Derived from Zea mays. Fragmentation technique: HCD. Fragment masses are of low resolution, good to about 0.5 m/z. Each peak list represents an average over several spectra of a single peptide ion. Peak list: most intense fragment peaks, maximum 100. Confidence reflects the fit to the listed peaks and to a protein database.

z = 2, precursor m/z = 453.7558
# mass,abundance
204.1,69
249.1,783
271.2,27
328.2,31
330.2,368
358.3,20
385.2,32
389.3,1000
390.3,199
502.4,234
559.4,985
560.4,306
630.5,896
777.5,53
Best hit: EFAGILTR
Match confidence: secure, 99%
Modifications: none
Intensity explained: 97%
Cleavages seen: 5 of 7
Source protein: Malate synthase, glyoxysomal (LIP, P49081)
Protein's organism: Zea mays
Order not shown by the fragments: L6-R8
Assigned peaks:
249.1  a2
271.2  y5-18^2
330.2  b3-18
389.3  y3
390.3  y3 iso1
502.4  y4
559.4  y5
560.4  y5 iso1
630.5  y6
777.5  y7